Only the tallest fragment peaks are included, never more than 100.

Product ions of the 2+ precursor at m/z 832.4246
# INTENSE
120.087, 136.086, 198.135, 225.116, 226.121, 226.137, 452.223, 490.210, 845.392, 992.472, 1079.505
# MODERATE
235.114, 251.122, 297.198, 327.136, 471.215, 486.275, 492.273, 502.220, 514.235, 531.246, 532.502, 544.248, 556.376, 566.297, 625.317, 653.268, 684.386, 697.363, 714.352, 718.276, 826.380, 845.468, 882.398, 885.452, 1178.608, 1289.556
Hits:
  FLPQVSFFGSYIMK, probability 30%
  FLPQVSFFGSYLMK, probability 30%
  none of these, probability 40%
I/L variants: identical fragment masses.
Ion assignments (first sequence): y8+ (992.47), y9+ (1079.51), b4+ (486.28), y10+ (1178.61)

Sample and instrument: Recorded for this sample: organism: Helicobacter pylori. The peptides result from digestion with trypsin.